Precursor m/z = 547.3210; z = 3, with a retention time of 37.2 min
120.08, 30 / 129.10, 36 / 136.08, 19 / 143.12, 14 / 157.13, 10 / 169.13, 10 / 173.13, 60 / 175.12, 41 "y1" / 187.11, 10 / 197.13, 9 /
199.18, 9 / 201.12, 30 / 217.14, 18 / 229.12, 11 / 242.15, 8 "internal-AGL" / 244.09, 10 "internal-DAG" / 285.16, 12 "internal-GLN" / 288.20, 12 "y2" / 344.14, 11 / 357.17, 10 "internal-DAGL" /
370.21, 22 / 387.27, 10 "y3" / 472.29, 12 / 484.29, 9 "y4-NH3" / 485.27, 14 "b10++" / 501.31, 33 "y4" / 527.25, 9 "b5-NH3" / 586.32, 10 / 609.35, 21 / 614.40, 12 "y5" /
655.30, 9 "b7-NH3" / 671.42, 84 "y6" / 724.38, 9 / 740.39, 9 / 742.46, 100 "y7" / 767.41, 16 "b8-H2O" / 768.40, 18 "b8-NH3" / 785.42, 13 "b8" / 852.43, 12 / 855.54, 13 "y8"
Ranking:
#1 QATKDAGLIAGLNVLR (99%)
Modifications: none | Elemental formula: C71H126N22O22 | Matched intensity: 54% | Bond coverage: 8 of 15 | Observed mass: 1638.941 Da | Order not fixed by the main ion series: Q1-L8

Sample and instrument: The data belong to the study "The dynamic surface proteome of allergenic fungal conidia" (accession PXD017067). The sample: organism: Alternaria alternata; material: resting conidia. Digested with trypsin. Source instrument: Q Exactive.